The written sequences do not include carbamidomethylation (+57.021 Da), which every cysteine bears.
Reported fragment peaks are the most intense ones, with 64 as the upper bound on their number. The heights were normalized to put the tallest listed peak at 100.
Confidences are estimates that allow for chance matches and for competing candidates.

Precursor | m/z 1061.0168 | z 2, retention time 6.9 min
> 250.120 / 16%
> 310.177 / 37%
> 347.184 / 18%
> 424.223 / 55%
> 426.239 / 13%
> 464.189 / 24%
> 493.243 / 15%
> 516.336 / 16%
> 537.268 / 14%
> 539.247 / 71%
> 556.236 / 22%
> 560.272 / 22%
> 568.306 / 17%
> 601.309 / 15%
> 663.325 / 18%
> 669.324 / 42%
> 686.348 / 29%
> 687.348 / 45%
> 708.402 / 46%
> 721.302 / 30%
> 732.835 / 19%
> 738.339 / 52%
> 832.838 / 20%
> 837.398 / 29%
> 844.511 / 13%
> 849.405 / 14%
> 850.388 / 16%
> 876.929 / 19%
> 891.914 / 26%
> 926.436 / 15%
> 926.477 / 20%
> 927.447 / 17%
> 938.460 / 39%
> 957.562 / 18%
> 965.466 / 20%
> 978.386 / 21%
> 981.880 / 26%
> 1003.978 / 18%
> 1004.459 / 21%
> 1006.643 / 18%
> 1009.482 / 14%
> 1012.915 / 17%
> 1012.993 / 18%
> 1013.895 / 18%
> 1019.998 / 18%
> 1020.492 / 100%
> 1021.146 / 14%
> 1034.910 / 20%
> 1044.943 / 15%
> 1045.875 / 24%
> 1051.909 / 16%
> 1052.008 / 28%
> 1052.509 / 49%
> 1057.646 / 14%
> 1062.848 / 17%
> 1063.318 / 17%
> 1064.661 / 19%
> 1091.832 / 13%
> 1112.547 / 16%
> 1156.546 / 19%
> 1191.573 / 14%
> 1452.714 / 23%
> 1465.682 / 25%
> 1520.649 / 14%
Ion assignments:
310.177 → y2
424.223 → y3
426.239 → b4
537.268 → b5-H2O
539.247 → y4
556.236 → int(PQSEN)
669.324 → b6
721.302 → y6-NH3
738.339 → y6
837.398 → b8
891.914 → y16^2+
938.460 → b9
965.466 → y8
1004.459 → y18^2+
1009.482 → b10
1052.008 → prec-H2O^2+
1052.509 → prec-NH3^2+
1112.547 → y9
1156.546 → b11
1452.714 → y13
Candidate: IPQSENPATAFQVQAN[Deamidated]NYK
Confidence: moderate
Alternative assignments: IPQSENPATAFQVQANN[Deamidated]YK (very low)
Localization is not certain.
From protein: Endo-1,4-beta-xylanase Z (xynZ, P10478)
Location: 759-777
Observed mass: 2120.019 Da

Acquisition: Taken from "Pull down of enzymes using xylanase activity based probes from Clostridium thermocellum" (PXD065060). Species sampled: Acetivibrio thermocellus DSM 2360. Sample details: strain: DSM 2360; material: secretome; medium: MTC medium with cellobiose. Proteolysis: trypsin. MS/MS acquired on timsTOF HT.